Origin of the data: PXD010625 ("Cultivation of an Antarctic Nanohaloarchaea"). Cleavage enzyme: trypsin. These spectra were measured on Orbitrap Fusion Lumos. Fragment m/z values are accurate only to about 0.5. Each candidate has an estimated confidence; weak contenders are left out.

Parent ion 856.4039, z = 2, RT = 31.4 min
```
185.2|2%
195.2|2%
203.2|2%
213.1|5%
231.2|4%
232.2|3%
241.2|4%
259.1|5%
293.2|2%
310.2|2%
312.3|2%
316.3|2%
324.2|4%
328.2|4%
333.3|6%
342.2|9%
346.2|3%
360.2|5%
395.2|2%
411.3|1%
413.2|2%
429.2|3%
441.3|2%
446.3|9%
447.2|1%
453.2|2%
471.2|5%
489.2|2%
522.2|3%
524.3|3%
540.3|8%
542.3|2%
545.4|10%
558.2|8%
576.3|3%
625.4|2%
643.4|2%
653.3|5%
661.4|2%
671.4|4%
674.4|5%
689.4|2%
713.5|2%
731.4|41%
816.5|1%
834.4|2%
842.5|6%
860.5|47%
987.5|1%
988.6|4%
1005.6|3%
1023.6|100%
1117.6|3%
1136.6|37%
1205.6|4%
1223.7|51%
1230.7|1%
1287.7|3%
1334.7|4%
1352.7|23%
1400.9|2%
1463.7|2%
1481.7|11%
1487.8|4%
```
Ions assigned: 232.2 -> y2, 333.3 -> y3, 446.3 -> y4, 545.4 -> y5, 674.4 -> y6, 731.4 -> y7, 860.5 -> y8, 1023.6 -> y9, 1136.6 -> y10, 1223.7 -> y11, 1352.7 -> y12, 1481.7 -> y13, 231.2 -> b2, 360.2 -> b3, 489.2 -> b4, 576.3 -> b5, 689.4 -> b6, 429.2 -> y4-NH3, 842.5 -> y8-H2O, 1005.6 -> y9-H2O, 1205.6 -> y11-H2O, 1334.7 -> y12-H2O, 213.1 -> b2-H2O, 342.2 -> b3-H2O, 471.2 -> b4-H2O, 558.2 -> b5-H2O, 671.4 -> b6-H2O, 834.4 -> b7-H2O, 203.2 -> a2, 661.4 -> a6, 447.2 -> y4 isotope
Call: ETEESLYEGEVLTGR
Certainty: 0.99
PTMs: none; Elemental formula: C72H114N18O30; Calculated monoisotopic mass: 1710.7948 Da; Mass error: -0.9 ppm; Share of listed intensity explained: 82%; Observed mass: 1710.793 Da